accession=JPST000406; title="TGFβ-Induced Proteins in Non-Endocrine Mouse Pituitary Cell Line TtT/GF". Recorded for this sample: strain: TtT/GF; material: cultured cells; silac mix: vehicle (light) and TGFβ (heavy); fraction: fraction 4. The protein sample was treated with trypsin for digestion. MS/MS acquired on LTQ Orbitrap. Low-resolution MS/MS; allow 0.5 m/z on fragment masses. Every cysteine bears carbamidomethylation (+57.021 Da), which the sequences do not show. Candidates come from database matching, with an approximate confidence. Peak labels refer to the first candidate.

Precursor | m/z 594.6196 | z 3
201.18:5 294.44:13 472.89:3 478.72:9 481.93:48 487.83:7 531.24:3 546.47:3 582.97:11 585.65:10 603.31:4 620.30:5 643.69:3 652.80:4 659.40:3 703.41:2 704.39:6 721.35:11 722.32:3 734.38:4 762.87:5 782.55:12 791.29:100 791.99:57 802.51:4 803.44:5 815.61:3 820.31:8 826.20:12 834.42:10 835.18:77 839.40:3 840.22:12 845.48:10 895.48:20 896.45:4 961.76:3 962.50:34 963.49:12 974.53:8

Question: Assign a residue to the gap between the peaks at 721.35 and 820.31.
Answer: Taking the difference yields 98.96, in agreement with valine (V), residue mass 99.07.

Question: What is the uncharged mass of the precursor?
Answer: It comes to 1780.837 Da, via (m/z − 1.00728) × 3.

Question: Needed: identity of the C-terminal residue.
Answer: K, lysine.

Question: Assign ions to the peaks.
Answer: 962.50 -> y(8)+; 481.93 -> y(8)++; 531.24 -> y(9)++ +V; 652.80 -> y(11)++ +EN; 734.38 -> y(12)++ +Y; 762.87 -> y(13)++ +G; 791.29 -> y(14)++ +G; 835.18 -> y(15)++ +S; 201.18 -> b(2)+ +IS; 721.35 -> b(7)+; 820.31 -> b(8)+ +V; 815.61 -> b(15)++; 472.89 -> y(8)-H2O++; 782.55 -> y(14)-H2O++; 703.41 -> b(7)-H2O+; 704.39 -> b(7)-NH3+; 803.44 -> b(8)-NH3+; 722.32 -> b(7)+ M+1; 963.49 -> y(8)+ M+1

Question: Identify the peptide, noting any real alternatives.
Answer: ISGGYENVPTDDIHMK[+6.0201]
Match confidence: 99%

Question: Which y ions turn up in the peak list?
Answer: y8, y9, y11, y12, y13, y14 and y15.

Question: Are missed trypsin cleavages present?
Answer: Zero.